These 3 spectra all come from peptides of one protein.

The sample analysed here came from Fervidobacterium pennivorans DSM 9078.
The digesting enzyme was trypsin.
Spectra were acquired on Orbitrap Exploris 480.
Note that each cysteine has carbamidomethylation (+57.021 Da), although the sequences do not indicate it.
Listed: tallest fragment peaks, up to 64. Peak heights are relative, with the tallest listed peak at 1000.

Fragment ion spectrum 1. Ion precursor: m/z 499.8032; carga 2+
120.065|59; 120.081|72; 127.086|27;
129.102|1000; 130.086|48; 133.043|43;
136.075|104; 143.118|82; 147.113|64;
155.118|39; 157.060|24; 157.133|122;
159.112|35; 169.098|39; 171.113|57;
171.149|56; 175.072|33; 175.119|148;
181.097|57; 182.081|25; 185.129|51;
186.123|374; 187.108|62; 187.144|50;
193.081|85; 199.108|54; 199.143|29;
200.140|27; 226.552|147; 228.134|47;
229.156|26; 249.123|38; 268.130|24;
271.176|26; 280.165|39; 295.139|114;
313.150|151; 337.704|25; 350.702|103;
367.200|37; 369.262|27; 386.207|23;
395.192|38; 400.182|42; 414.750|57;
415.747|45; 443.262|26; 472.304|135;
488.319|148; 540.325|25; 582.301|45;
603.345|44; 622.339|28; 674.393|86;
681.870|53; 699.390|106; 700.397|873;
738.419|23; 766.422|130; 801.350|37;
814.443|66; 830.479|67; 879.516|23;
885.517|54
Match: LGKPDSLIR
How sure: 0.99
Marked peaks: a2 143.12, b2 171.11, y1 175.12, y2-17 271.18, y6^2+ 350.70, y7^2+ 414.75, y8^2+ 443.26, y4 488.32, y5 603.35, y6 700.40, y8 885.52

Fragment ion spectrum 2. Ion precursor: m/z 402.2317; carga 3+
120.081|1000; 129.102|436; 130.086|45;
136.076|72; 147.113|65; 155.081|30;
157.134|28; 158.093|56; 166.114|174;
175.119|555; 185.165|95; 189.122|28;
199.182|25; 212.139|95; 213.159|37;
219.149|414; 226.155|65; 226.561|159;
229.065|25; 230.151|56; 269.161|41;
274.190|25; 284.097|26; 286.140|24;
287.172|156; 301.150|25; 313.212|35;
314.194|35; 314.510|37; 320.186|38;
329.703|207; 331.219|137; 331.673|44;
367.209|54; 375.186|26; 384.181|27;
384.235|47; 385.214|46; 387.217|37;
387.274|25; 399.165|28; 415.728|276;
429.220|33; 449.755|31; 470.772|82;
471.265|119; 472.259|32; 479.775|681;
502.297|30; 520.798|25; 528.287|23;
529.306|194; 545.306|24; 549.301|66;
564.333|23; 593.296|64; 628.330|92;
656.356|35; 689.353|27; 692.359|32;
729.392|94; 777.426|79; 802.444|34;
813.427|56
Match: FVKGDIVDRR
How sure: 0.99
Marked peaks: imm. F 120.08, y1-17 158.09, y2^2+ 166.11, y1 175.12, int(IV-28) 185.17, int(IV) 213.16, a2 219.15, int(GDI) 286.14, int(KGD) 301.15, y2-18 313.21, y2-17 314.19, y8^3+ 320.19, y5^2+ 329.70, y2 331.22, y6^2+ 387.22, y7^2+ 415.73, y3-17 429.22, y8-18^2+ 470.77, y8-17^2+ 471.27, y8^2+ 479.78, y9-17^2+ 520.80, y4-17 528.29, y9^2+ 529.31, y7-17 813.43

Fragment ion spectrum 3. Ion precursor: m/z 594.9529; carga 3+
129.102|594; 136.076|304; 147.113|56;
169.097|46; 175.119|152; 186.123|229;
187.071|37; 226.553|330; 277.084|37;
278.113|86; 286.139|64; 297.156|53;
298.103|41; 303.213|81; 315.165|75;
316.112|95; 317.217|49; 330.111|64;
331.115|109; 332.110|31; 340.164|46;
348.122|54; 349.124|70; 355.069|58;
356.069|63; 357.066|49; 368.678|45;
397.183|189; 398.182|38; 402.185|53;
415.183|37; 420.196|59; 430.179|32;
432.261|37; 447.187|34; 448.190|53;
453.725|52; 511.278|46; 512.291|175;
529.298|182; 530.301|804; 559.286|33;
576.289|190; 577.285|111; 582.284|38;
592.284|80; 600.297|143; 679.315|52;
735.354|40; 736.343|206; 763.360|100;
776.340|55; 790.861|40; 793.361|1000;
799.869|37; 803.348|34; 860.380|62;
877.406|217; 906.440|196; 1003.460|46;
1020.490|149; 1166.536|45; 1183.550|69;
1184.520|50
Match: GKEGEVYNIGGSCEKR
How sure: 0.99
Marked peaks: imm. Y 136.08, b2-17 169.10, y1 175.12, b2 186.12, int(EG) 187.07, int(YN) 278.11, int(GEV) 286.14, b3-18 297.16, int(EGE-18) 298.10, y2 303.21, b3 315.17, int(EGE) 316.11, y5^2+ 340.16, y6^2+ 368.68, y7^2+ 397.18, int(EGEV) 415.18, y3 432.26, y8^2+ 453.73, b6-18 582.28, y4 592.28, b6 600.30, y5 679.32, y6 736.34, b7 763.36, y7-17 776.34, y14-17^2+ 790.86, y7 793.36, b8-17 860.38, b8 877.41, y8 906.44, y9-17 1003.46, y9 1020.49, y10-17 1166.54, y10 1183.55

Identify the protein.
dTDP-glucose 4,6-dehydratase (Ferpe_1106, H9UCG7).

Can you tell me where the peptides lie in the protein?
FVKGDIVDRR (55-64), GKEGEVYNIGGSCEKR (236-251), LGKPDSLIR (263-271).

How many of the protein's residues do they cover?
In residues: 35 of 348, or 10%.